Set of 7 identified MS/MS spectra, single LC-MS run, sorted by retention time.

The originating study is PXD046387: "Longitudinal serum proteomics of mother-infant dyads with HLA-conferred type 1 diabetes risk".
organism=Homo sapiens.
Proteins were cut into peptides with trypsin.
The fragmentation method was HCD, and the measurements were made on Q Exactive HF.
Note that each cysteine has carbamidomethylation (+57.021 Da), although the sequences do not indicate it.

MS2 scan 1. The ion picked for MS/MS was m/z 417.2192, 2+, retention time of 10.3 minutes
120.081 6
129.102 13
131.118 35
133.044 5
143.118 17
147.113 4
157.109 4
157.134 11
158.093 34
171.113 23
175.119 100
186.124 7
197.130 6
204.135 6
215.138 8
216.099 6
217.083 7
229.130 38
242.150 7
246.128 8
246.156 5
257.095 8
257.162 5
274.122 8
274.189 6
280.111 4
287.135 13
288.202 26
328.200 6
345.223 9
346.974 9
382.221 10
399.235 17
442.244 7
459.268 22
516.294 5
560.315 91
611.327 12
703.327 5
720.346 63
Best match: LCTNAVR, probability 0.99
Mods: only the fixed ones; Mass error: +1.6 ppm; Share of listed intensity explained: 63%; Taxon: Homo sapiens
Ions assigned:
ion	m/z
y1	175.119
y2	274.189
y3	345.223
y4	459.268
y5	560.315
y6	720.346
b2	274.122
y1-H2O	157.109
y1-NH3	158.093
y2-NH3	257.162
y3-NH3	328.200
y4-NH3	442.244
a2	246.128
int. AV-CO	143.118
int. AV	171.113
int. TN	216.099
int. TNA	287.135
imm. C(cam)	133.044

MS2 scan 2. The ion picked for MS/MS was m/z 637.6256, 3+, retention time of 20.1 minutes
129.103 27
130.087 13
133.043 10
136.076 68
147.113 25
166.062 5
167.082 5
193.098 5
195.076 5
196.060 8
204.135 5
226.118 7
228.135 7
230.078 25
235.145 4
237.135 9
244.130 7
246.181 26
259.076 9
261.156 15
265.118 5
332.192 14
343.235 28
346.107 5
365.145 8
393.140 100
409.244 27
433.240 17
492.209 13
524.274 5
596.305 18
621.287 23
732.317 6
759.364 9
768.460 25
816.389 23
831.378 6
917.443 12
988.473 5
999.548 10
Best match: DKVQYECATGYYTAGGK, probability 0.99
Mods: only the fixed ones; Mass error: +1.7 ppm; Share of listed intensity explained: 43%; Taxon: Homo sapiens
Ions assigned:
ion	m/z
y1	147.113
y2	204.135
y3	261.156
y4	332.192
y5	433.240
y6	596.305
y7	759.364
y8	816.389
y9	917.443
y10	988.473
b2	244.130
y1-H2O	129.103
y1-NH3	130.087
b2-H2O	226.118
imm. C(cam)	133.043
imm. Y	136.076

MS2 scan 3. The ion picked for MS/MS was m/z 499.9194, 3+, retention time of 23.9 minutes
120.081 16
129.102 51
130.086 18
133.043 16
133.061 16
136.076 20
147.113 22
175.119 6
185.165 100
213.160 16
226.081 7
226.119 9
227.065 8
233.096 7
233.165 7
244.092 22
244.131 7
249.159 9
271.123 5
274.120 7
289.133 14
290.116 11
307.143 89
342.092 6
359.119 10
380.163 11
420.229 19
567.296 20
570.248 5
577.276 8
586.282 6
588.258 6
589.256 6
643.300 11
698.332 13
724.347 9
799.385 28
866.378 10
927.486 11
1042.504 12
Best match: LVDQDKTMFICK, probability 0.99
Mods: only the fixed ones; Mass error: -0.2 ppm; Share of listed intensity explained: 80%; Taxon: Homo sapiens
Ions assigned:
ion	m/z
y1	147.113
y2	307.143
y3	420.229
y4	567.296
y5	698.332
y6	799.385
y7	927.486
y8	1042.504
y10++	643.300
b2	213.160
y1-H2O	129.102
y1-NH3	130.086
y2-H2O	289.133
y2-NH3	290.116
y9-NH3++	577.276
a2	185.165
int. TM	233.096
int. DQ	244.092
int. DK	244.131
int. IC	274.120
int. DQD	359.119
int. TMF	380.163
imm. F	120.081
imm. C(cam)	133.043

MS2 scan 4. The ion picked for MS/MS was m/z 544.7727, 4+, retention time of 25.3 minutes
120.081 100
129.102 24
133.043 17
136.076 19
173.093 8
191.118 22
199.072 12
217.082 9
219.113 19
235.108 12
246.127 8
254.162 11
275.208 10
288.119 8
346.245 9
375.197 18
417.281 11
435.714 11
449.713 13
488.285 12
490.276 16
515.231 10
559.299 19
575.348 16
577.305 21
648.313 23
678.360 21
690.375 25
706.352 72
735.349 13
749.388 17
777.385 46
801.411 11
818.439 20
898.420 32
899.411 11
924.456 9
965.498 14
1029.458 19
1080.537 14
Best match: RLYGSEAFATDFQDSAAAKK, probability 0.99
Mods: none; Mass error: +0.9 ppm; Share of listed intensity explained: 75%; Taxon: Homo sapiens
Ions assigned:
ion	m/z
y2	275.208
y3	346.245
y4	417.281
y6	575.348
y7	690.375
y8	818.439
y9	965.498
y10	1080.537
b4	490.276
b5	577.305
b6	706.352
b7	777.385
b8	924.456
y1-H2O	129.102
y8-NH3	801.411
b5-H2O	559.299
b13-NH3++	735.349
a6	678.360
a7	749.388
int. AT	173.093
int. AF-CO	191.118
int. SE-H2O	199.072
int. SE	217.082
int. AF	219.113
int. SEA	288.119
imm. F	120.081
imm. Y	136.076
Likely co-fragmented peptide: RPHETGGYMLECVCLGNGK [z=4] - b2 254.162, y4 375.197, y5 488.285, y6 648.313, b8 898.420, b9 1029.458

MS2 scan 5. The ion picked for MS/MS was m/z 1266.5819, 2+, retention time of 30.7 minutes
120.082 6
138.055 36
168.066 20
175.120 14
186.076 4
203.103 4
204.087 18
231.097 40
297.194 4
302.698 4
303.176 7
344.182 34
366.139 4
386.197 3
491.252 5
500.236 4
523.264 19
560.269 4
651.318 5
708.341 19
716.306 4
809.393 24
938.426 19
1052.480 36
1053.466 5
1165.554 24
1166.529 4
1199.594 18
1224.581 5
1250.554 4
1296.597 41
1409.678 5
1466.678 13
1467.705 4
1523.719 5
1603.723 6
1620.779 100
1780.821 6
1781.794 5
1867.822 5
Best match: TELFSSSCPGGIMLNETGQGYQR, probability 0.99
Mods: only the fixed ones; Mass error: +2.8 ppm; Share of listed intensity explained: 75%; Taxon: Homo sapiens
Ions assigned:
ion	m/z
y1	175.120
y2	303.176
y4	523.264
y5	651.318
y6	708.341
y7	809.393
y8	938.426
y9	1052.480
y10	1165.554
y11	1296.597
y12	1409.678
y13	1466.678
y14	1523.719
y15	1620.779
y16	1780.821
y17	1867.822
b2	231.097
b3	344.182
b4	491.252
y15-NH3	1603.723
b5-H2O	560.269
a2	203.103
imm. F	120.082

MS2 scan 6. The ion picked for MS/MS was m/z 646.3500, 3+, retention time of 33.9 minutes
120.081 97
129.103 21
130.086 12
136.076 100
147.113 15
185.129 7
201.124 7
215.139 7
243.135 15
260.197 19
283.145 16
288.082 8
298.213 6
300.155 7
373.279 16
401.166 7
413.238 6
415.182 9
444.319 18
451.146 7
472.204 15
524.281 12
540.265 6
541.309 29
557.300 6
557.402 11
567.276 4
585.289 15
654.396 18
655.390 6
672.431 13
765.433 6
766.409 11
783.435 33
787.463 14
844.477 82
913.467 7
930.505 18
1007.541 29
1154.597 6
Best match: KNQGILEFYGDDIALLK, probability 0.99
Mods: none; Mass error: -1.2 ppm; Share of listed intensity explained: 87%; Taxon: Homo sapiens
Ions assigned:
ion	m/z
y1	147.113
y2	260.197
y3	373.279
y4	444.319
y5	557.402
y6	672.431
y7	787.463
y8	844.477
y9	1007.541
b5	541.309
b6	654.396
b7	783.435
b8	930.505
y1-H2O	129.103
y1-NH3	130.086
b5-NH3	524.281
b7-NH3	766.409
int. IA	185.129
int. LE-CO	215.139
int. LE	243.135
int. GDD	288.082
int. IAL	298.213
int. DIA	300.155
int. GDDI	401.166
int. GILE	413.238
int. DDIA	415.182
int. YGDD	451.146
imm. F	120.081
imm. Y	136.076

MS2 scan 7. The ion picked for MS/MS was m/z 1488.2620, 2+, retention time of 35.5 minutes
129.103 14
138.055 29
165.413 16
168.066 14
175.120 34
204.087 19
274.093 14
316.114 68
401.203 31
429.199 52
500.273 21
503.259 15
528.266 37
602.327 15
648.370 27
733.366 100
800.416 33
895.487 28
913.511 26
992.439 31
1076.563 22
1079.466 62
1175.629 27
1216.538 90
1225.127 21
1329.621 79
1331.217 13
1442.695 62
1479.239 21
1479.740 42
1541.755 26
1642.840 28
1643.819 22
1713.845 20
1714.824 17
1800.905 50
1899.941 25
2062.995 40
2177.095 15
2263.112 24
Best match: AEDLVGKSLYVSATVILHSGSDMVQAER, probability 0.99
Mods: none; Mass error: +0.8 ppm; Share of listed intensity explained: 83%; Taxon: Homo sapiens
Ions assigned:
ion	m/z
y1	175.120
y4	503.259
y5	602.327
y6	733.366
y9	992.439
y10	1079.466
y11	1216.538
y12	1329.621
y13	1442.695
y14	1541.755
y15	1642.840
y16	1713.845
y17	1800.905
y18	1899.941
y19	2062.995
y21	2263.112
b3	316.114
b4	429.199
b5	528.266
b8	800.416
b9	913.511
b10	1076.563
b11	1175.629
b9-H2O	895.487
a4	401.203
a5	500.273
precursor-H2O++	1479.239
precursor-NH3++	1479.740